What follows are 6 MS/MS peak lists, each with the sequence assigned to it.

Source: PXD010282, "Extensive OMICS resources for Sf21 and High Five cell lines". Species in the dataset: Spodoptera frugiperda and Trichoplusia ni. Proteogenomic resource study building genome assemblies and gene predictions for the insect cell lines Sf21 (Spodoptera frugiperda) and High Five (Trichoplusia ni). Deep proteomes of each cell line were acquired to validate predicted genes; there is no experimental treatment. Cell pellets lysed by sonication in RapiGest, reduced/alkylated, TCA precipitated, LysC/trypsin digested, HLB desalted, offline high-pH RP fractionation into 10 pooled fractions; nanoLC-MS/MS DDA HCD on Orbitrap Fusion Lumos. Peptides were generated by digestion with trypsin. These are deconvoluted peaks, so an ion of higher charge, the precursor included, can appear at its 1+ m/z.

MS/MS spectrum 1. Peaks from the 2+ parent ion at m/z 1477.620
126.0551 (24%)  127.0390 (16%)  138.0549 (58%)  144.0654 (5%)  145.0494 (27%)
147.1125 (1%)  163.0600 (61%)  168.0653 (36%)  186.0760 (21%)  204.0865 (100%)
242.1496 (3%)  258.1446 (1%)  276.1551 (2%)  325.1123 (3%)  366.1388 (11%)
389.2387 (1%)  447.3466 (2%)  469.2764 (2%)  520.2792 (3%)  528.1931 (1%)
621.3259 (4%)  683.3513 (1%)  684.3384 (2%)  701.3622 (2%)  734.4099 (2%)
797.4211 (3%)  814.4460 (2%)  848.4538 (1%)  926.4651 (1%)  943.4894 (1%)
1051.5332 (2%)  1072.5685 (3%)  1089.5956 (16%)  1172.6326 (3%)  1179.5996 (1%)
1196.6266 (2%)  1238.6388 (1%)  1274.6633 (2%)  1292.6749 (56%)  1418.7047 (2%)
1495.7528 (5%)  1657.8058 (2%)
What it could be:
1. IQN[Glycan:HexNAc2Hex9]LTMIEK, 90%
Modified residues: an N-glycan of composition HexNAc2Hex9 on N3 | Calculated monoisotopic mass: 2953.2241 Da
Ion assignments: [(147.1125, "y1"), (276.1551, "y2"), (389.2387, "y3"), (520.2792, "y4"), (621.3259, "y5"), (734.4099, "y6"), (848.4538, "y7"), (242.1496, "b2"), (469.2764, "b4"), (701.3622, "b6"), (814.4460, "b7"), (943.4894, "b8"), (258.1446, "y2-H2O"), (683.3513, "b6-H2O"), (684.3384, "b6-NH3"), (797.4211, "b7-NH3"), (926.4651, "b8-NH3"), (138.0549, "HexNAc fragment oxonium"), (144.0654, "HexNAc fragment oxonium"), (168.0653, "HexNAc-2H2O oxonium"), (186.0760, "HexNAc-H2O oxonium"), (204.0865, "HexNAc oxonium"), (366.1388, "HexHexNAc oxonium"), (528.1931, "Hex2HexNAc oxonium"), (1089.5956, "Y0"), (1292.6749, "Y1"), (1495.7528, "Y2"), (1657.8058, "Y3")]

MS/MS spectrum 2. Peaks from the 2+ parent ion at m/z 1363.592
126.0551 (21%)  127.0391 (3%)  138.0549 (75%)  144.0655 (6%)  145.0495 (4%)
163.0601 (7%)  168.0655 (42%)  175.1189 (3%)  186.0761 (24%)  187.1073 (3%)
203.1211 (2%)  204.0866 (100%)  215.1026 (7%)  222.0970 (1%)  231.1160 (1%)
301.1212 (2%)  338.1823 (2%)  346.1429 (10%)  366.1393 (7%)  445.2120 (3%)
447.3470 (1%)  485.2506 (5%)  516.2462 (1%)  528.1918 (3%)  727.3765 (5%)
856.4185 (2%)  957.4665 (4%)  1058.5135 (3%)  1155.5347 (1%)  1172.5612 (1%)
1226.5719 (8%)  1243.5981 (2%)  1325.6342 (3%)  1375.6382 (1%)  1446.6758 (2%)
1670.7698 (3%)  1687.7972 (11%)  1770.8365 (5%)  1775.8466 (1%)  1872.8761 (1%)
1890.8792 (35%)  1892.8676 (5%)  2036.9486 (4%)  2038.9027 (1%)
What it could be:
1. DVMVAN[Glycan:HexNAc2Hex3Fuc1]TTEIEFYR, 90%
Modified residues: an N-glycan of composition HexNAc2Hex3Fuc1 on N6 | Calculated monoisotopic mass: 2725.1674 Da | Protein's organism: Spodoptera frugiperda
Ion assignments: [(175.1189, "y1"), (338.1823, "y2"), (485.2506, "y3"), (727.3765, "y5"), (856.4185, "y6"), (957.4665, "y7"), (1058.5135, "y8"), (1172.5612, "y9"), (1243.5981, "y10"), (215.1026, "b2"), (346.1429, "b3"), (445.2120, "b4"), (516.2462, "b5"), (1155.5347, "y9-NH3"), (1226.5719, "y10-NH3"), (1325.6342, "y11-NH3"), (187.1073, "a2"), (138.0549, "HexNAc fragment oxonium"), (144.0655, "HexNAc fragment oxonium"), (168.0655, "HexNAc-2H2O oxonium"), (186.0761, "HexNAc-H2O oxonium"), (204.0866, "HexNAc oxonium"), (366.1393, "HexHexNAc oxonium"), (528.1918, "Hex2HexNAc oxonium"), (1687.7972, "Y0"), (1890.8792, "Y1"), (2036.9486, "Y1+Fuc"), (203.1211, "internal VM-CO"), (231.1160, "internal VM")]

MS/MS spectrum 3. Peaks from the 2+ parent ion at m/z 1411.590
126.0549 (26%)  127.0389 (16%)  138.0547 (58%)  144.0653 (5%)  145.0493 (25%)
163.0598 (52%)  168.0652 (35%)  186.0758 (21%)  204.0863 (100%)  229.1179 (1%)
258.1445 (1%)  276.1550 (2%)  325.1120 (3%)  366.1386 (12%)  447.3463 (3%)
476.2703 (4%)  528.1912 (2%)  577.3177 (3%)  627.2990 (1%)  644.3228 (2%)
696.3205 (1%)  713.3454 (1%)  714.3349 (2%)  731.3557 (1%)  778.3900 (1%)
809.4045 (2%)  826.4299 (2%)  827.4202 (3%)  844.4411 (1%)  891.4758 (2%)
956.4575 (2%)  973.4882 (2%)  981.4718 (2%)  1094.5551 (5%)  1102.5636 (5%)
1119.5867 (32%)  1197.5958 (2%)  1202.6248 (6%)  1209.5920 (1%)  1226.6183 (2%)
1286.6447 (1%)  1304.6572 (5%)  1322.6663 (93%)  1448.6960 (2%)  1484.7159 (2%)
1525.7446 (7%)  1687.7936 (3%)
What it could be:
1. LDISN[Glycan:HexNAc2Hex8]TSIEK, 90%
Modified residues: an N-glycan of composition HexNAc2Hex8 on N5 | Calculated monoisotopic mass: 2821.1633 Da
Ion assignments: [(276.1550, "y2"), (476.2703, "y4"), (577.3177, "y5"), (778.3900, "y7"), (891.4758, "y8"), (229.1179, "b2"), (644.3228, "b6"), (731.3557, "b7"), (844.4411, "b8"), (973.4882, "b9"), (258.1445, "y2-H2O"), (627.2990, "b6-NH3"), (713.3454, "b7-H2O"), (714.3349, "b7-NH3"), (826.4299, "b8-H2O"), (827.4202, "b8-NH3"), (956.4575, "b9-NH3"), (138.0547, "HexNAc fragment oxonium"), (144.0653, "HexNAc fragment oxonium"), (168.0652, "HexNAc-2H2O oxonium"), (186.0758, "HexNAc-H2O oxonium"), (204.0863, "HexNAc oxonium"), (366.1386, "HexHexNAc oxonium"), (528.1912, "Hex2HexNAc oxonium"), (1119.5867, "Y0"), (1322.6663, "Y1"), (1525.7446, "Y2"), (1687.7936, "Y3")]

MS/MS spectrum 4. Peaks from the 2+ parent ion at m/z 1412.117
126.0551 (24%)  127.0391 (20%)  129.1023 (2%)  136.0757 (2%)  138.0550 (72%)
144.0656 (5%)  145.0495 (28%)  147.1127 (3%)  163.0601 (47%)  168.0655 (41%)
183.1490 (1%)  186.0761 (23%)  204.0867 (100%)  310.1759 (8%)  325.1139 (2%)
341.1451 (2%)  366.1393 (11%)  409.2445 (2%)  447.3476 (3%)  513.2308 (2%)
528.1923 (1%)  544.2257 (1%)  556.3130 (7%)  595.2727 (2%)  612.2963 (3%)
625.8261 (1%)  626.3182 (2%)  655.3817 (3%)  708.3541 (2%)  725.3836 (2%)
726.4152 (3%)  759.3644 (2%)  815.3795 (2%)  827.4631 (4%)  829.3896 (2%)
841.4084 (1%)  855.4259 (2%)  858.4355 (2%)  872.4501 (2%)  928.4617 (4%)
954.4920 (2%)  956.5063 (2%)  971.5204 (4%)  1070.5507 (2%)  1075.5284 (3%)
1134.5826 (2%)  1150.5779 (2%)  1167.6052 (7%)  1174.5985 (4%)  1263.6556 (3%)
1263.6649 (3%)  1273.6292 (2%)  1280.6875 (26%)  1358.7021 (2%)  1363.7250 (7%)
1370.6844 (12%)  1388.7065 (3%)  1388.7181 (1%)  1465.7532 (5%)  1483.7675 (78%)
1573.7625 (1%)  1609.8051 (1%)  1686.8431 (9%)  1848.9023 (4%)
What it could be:
1. IPN[Glycan:HexNAc2Hex7]ETAVFVYK picked at isotope +2, 90%
Modified residues: an N-glycan of composition HexNAc2Hex7 on N3 | Calculated monoisotopic mass: 2820.2098 Da
Ion assignments: [(147.1127, "y1"), (310.1759, "y2"), (409.2445, "y3"), (556.3130, "y4"), (655.3817, "y5"), (726.4152, "y6"), (827.4631, "y7"), (956.5063, "y8"), (1070.5507, "y9"), (1167.6052, "y10"), (626.3182, "b6"), (725.3836, "b7"), (872.4501, "b8"), (971.5204, "b9"), (1134.5826, "b10"), (129.1023, "y1-H2O"), (1150.5779, "y10-NH3"), (708.3541, "b7-NH3"), (855.4259, "b8-NH3"), (954.4920, "b9-NH3"), (183.1490, "a2"), (138.0550, "HexNAc fragment oxonium"), (144.0656, "HexNAc fragment oxonium"), (168.0655, "HexNAc-2H2O oxonium"), (186.0761, "HexNAc-H2O oxonium"), (204.0867, "HexNAc oxonium"), (366.1393, "HexHexNAc oxonium"), (528.1923, "Hex2HexNAc oxonium"), (1280.6875, "Y0"), (1483.7675, "Y1"), (1686.8431, "Y2"), (1848.9023, "Y3"), (341.1451, "internal PNE"), (513.2308, "internal PNETA"), (612.2963, "internal PNETAV"), (136.0757, "imm. Y")]

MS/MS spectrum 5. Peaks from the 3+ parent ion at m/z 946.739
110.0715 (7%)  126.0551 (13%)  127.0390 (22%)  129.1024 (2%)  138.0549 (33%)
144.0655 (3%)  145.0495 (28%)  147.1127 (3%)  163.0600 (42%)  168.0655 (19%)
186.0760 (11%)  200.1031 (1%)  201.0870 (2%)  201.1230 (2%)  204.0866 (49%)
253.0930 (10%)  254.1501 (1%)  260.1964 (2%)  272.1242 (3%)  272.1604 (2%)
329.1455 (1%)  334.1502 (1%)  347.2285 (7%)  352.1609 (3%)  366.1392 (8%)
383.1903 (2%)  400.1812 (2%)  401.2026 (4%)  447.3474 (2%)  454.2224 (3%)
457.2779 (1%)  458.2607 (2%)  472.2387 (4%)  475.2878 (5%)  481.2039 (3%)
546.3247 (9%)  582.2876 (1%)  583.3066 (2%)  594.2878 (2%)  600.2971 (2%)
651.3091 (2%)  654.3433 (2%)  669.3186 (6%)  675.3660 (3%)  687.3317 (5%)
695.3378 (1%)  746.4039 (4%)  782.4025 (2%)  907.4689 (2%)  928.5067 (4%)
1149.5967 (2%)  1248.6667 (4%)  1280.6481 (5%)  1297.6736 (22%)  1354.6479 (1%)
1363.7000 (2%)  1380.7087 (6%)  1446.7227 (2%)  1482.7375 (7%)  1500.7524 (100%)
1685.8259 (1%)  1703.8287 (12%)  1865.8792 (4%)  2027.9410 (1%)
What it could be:
1. HDVELTN[Glycan:HexNAc2Hex7]QTLK, 90%
Modified residues: an N-glycan of composition HexNAc2Hex7 on N7 | Calculated monoisotopic mass: 2837.1959 Da
Ion assignments: [(147.1127, "y1"), (260.1964, "y2"), (253.0930, "b2"), (352.1609, "b3"), (481.2039, "b4"), (594.2878, "b5"), (695.3378, "b6"), (129.1024, "y1-H2O"), (928.5067, "y8-H2O"), (334.1502, "b3-H2O"), (138.0549, "HexNAc fragment oxonium"), (144.0655, "HexNAc fragment oxonium"), (168.0655, "HexNAc-2H2O oxonium"), (186.0760, "HexNAc-H2O oxonium"), (204.0866, "HexNAc oxonium"), (366.1392, "HexHexNAc oxonium"), (1297.6736, "Y0"), (1500.7524, "Y1"), (1703.8287, "Y2"), (1865.8792, "Y3"), (2027.9410, "Y4"), (110.0715, "imm. H")]

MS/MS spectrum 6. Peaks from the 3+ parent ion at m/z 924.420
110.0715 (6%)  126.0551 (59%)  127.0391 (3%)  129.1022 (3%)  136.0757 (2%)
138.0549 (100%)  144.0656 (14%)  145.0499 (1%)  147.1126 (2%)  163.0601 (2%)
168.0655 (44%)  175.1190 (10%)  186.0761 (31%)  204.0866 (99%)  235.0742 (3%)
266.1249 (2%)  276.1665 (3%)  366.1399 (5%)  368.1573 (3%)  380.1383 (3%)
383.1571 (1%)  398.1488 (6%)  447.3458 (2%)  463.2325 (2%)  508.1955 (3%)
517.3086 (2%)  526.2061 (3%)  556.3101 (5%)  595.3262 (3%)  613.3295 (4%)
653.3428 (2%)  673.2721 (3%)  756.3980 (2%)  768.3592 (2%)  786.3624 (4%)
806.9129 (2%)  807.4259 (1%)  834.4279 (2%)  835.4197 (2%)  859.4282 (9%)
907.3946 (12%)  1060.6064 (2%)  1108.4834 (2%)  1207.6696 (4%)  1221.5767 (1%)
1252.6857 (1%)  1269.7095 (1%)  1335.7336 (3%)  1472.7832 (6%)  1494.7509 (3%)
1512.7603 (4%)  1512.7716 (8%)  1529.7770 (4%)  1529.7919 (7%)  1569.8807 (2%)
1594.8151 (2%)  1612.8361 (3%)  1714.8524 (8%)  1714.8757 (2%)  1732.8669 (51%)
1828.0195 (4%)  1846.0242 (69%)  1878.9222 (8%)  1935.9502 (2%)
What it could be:
1. EMHQFLIN[Glycan:HexNAc3Hex3Fuc1]QTLR, 90%
Modified residues: an N-glycan of composition HexNAc3Hex3Fuc1 on N8 | Calculated monoisotopic mass: 2770.2365 Da
Ion assignments: [(175.1190, "y1"), (517.3086, "y4"), (1269.7095, "y10"), (398.1488, "b3"), (526.2061, "b4"), (673.2721, "b5"), (786.3624, "b6"), (1252.6857, "y10-NH3"), (380.1383, "b3-H2O"), (508.1955, "b4-H2O"), (768.3592, "b6-H2O"), (138.0549, "HexNAc fragment oxonium"), (144.0656, "HexNAc fragment oxonium"), (168.0655, "HexNAc-2H2O oxonium"), (186.0761, "HexNAc-H2O oxonium"), (204.0866, "HexNAc oxonium"), (366.1399, "HexHexNAc oxonium"), (1529.7919, "Y0"), (1732.8669, "Y1"), (1878.9222, "Y1+Fuc"), (1935.9502, "Y2"), (266.1249, "internal HQ"), (110.0715, "imm. H")]